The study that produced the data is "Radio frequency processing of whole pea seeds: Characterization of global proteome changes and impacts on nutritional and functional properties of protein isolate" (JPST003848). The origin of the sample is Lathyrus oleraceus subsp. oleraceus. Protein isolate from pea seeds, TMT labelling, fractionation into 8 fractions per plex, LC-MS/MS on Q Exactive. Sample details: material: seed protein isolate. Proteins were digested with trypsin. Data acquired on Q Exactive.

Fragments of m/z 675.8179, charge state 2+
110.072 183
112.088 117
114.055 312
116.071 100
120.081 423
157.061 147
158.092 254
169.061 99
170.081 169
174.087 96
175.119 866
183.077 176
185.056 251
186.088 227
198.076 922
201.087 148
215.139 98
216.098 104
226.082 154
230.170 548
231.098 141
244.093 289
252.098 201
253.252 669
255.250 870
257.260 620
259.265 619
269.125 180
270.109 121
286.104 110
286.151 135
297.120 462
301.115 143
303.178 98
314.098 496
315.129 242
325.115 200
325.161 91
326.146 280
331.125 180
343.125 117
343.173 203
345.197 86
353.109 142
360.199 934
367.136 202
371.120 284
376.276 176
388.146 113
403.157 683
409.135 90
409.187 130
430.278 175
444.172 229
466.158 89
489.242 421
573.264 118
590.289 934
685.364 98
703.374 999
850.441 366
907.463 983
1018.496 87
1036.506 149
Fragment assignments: 175.119 y1 | 303.178 y2 | 360.199 y3 | 489.242 y4 | 590.289 y5 | 703.374 y6 | 850.441 y7 | 907.463 y8 | 1036.506 y9 | 114.055 b1 | 201.087 b2 | 315.129 b3 | 444.172 b4 | 158.092 y1-NH3 | 286.151 y2-NH3 | 343.173 y3-NH3 | 573.264 y5-NH3 | 685.364 y6-H2O | 1018.496 y9-H2O | 183.077 b2-H2O | 297.120 b3-H2O | 186.088 GQ internal | 215.139 LT internal | 216.098 NE-CO internal | 226.082 NE-H2O internal | 231.098 TE internal | 244.093 NE internal | 301.115 NEG internal | 331.125 SNE internal | 388.146 SNEG internal | 112.088 imm. R-NH3 | 120.081 imm. F
Top candidate: [+42.0106]-ASNEGFLTEGQR, probability 0.99
Modifications: acetylation on the N-terminus
Elemental formula: C56H87N17O22
Monoisotopic mass: 1349.6212 Da
Precursor error: +0.1 ppm
Explained intensity: 53%
Protein: Peptide chain release factor 1 (KIW84_041984, A0A9D5AQ11)
Precursor neutral mass: 1349.621 Da